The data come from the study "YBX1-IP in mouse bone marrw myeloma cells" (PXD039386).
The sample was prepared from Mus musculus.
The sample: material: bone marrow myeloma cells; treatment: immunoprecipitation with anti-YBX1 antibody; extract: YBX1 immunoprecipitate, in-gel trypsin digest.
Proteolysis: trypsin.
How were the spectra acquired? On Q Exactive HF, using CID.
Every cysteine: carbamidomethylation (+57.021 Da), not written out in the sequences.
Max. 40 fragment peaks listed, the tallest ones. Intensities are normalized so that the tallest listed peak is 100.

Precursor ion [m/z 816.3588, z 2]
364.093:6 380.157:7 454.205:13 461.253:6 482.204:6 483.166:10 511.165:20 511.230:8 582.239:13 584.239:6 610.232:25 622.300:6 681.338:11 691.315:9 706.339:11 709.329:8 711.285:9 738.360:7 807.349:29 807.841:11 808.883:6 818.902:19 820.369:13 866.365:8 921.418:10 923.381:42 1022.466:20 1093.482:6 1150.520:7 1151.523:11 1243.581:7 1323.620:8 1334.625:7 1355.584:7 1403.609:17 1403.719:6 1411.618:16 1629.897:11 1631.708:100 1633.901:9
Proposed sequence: GYGGFGGLGCGCNSIR, probability 0.90
PTMs: only the fixed ones
Monoisotopic mass: 1630.6980 Da
Explained intensity: 50%
Bonds covered: 6 of 15
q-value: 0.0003
Taxon: Mus musculus
Measured neutral mass: 1630.703 Da
Termini: one end was not made by the enzyme
Residues the ladder does not order: G1-Y2, G3-F5, G7-L8, G11-R16
Annotation:
| m/z | ion |
|---|---|
| 706.339 | y6+ |
| 866.365 | y7+ |
| 923.381 | y8+ |
| 1093.482 | y10+ |
| 1150.520 | y11+ |
| 1411.618 | y14+ |
| 482.204 | b5+ |
| 709.329 | b8+ |
| 691.315 | b8-H2O+ |
| 454.205 | a5+ |
| 681.338 | a8+ |
| 807.349 | parent-H2O++ |
| 807.841 | parent-NH3++ |
| 1631.708 | parent+ |